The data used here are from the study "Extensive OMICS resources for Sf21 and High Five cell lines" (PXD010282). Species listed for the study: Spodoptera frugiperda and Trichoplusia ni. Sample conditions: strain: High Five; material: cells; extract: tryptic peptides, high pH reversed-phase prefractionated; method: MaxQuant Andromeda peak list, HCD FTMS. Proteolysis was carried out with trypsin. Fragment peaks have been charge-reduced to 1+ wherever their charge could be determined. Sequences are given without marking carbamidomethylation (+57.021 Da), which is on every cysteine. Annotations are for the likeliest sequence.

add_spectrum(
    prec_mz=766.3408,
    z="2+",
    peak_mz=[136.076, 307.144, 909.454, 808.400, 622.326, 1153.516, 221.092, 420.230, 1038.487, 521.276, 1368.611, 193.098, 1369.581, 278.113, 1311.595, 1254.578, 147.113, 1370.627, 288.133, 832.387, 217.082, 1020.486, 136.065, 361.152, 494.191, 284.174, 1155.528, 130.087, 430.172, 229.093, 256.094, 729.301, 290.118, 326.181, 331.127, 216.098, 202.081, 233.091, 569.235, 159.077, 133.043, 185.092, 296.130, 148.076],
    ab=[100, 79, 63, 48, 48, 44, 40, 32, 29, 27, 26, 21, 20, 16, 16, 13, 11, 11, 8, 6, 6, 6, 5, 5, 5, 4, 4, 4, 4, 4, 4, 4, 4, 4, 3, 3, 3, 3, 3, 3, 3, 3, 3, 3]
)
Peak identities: y1-NH3 130.09, C(cam) immonium 133.04, Y immonium 136.08, y1 147.11, internal GT 159.08, a2 193.10, internal GGT 216.10, internal TD 217.08, b2 221.09, b3 278.11, internal TW 288.13, y2-NH3 290.12, y2 307.14, internal GGTD 331.13, b4-H2O 361.15, y3 420.23, b5 494.19, y4 521.28, y5 622.33, y6 808.40, y7 909.45, y8-H2O 1020.49, y8 1038.49, y9 1153.52, y10 1254.58, y11 1311.60, y12 1368.61
First choice: YGGTDETWTTLCK (0.99)
Formula: C66H98N16O24S
Calculated mass: 1530.6661 Da
Share of listed intensity explained: 88%
Cleavages seen: 12 of 12
Protein match: Adenosine deaminase-like protein (LOC113507292, A0A7E5WZS7)
Taxon: Trichoplusia ni
Order not shown by the fragments: none